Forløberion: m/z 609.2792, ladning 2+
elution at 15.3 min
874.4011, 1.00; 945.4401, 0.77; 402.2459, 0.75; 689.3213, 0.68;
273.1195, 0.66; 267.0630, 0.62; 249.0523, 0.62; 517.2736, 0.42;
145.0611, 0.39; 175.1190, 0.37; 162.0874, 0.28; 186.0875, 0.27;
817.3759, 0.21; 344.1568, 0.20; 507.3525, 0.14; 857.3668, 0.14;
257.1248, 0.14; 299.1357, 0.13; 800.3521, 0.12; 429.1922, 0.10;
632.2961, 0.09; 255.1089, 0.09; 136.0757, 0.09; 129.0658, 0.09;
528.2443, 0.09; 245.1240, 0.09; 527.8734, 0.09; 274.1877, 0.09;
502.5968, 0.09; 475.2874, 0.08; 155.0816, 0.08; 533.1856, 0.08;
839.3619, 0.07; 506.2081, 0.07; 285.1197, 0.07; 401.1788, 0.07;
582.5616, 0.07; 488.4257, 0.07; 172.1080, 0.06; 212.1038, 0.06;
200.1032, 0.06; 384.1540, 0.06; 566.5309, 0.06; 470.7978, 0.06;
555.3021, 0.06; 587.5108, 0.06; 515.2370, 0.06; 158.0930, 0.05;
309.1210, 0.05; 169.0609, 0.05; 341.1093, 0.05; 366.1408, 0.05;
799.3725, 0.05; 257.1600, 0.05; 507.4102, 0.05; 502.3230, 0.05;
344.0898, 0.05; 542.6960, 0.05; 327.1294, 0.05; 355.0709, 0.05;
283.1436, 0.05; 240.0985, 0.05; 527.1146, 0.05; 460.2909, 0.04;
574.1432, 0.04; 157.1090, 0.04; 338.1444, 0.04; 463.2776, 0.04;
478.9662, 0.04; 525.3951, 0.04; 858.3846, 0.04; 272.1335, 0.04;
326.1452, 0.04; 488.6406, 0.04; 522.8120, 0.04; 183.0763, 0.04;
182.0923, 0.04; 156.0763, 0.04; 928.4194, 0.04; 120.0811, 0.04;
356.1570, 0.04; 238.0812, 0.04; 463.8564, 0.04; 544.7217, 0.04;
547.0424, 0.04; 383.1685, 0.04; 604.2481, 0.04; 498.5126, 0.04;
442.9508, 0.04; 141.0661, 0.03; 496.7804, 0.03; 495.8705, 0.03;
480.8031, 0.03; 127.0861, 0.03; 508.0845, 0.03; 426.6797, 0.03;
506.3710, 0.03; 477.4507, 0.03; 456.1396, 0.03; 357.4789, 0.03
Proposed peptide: SGQAGQGDDGAVR [99%]
Mods: none | Calculated monoisotopic mass: 1216.5432 Da | Mass error: +0.5 ppm | Matched intensity: 59% | Backbone bonds with an ion: 10 of 12 | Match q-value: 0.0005 | From protein: Uncharacterized protein (PTSG_10088, F2UPG3) | Neutral mass: 1216.544 Da | Stretches of unproven order: S1-G2, G10-A11
Peak labels:
129.0658  int AG
145.0611  b2+
157.1090  y1-H2O+
158.0930  y1-NH3+
172.1080  int QA-CO
175.1190  y1+
186.0875  int GQ
200.1032  int QA
245.1240  a3+
255.1089  b3-H2O+
257.1248  int GQA
257.1600  y2-NH3+
273.1195  b3+
274.1877  y2+
326.1452  b4-H2O+
327.1294  b4-NH3+
344.1568  b4+
383.1685  b5-H2O+
384.1540  b5-NH3+
401.1788  b5+
402.2459  y4+
429.1922  y9-NH3++
517.2736  y5+
528.2443  y11-H2O++
632.2961  y6+
689.3213  y7+
799.3725  y8-H2O+
800.3521  y8-NH3+
817.3759  y8+
874.4011  y9+
928.4194  y10-NH3+
945.4401  y10+

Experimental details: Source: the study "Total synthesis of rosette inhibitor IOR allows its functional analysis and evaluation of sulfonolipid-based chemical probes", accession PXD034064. The protease here was trypsin.